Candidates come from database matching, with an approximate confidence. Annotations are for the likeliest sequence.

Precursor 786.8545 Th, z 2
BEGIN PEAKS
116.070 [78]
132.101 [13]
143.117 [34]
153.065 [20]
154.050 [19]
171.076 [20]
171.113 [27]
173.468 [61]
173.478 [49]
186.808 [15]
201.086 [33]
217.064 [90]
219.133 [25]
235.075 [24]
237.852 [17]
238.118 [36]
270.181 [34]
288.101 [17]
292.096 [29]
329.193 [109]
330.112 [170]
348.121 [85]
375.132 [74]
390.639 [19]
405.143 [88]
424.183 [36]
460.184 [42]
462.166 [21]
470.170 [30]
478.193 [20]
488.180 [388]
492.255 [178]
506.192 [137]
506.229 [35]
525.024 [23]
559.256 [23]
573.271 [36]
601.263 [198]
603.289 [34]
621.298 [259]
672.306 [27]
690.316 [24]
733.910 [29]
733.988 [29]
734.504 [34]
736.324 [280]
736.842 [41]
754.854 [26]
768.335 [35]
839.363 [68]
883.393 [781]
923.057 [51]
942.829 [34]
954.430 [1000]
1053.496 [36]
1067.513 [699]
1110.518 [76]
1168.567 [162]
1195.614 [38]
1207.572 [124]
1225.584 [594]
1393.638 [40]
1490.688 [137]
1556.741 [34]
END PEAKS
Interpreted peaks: 116.070 [y(1)] | 329.193 [y(3)] | 492.255 [y(4)] | 621.298 [y(5)] | 736.324 [y(6)] | 883.393 [y(7)] | 954.430 [y(8)] | 1067.513 [y(9)] | 1168.567 [y(10)] | 1225.584 [y(11)] | 201.086 [b(2)] | 348.121 [b(3)] | 405.143 [b(4)] | 506.192 [b(5)] | 690.316 [b(7)] | 603.289 [y(5)-H2O] | 1207.572 [y(11)-H2O] | 330.112 [b(3)-H2O] | 488.180 [b(5)-H2O] | 601.263 [b(6)-H2O] | 672.306 [b(7)-H2O] | 1393.638 [b(13)-CH4SO] | 478.193 [a(5)] | 754.854 [p-CH4SO++] | 217.064 [internal SM(+15.99)-H2O] | 235.075 [internal SM(+15.99)] | 292.096 [internal SM(+15.99)G]
Proposed peptide: (+42.01)-ASM(+15.99)GTLAFDEYGRP
Confidence in the match: 0.99
Share of listed intensity explained: 81%
Bonds covered: 11 of 13
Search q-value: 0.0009
Protein match: T-complex protein 1 subunit epsilon (CCT5, P48643)
Species: Homo sapiens
Precursor neutral mass: 1571.694 Da
Order taken from the database: A1-S2, G12-R13

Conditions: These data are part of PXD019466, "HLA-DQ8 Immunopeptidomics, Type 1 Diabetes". Species sampled: Homo sapiens. Conditions of this sample: material: B lymphoblastoid cells (EBV-transformed), HLA-DQ8 immunopurified peptides; extract: anti-HLA-DQ immunoaffinity, acid elution. The analysis was done without digesting the sample with a protease. The mass spectrometer was Orbitrap Fusion.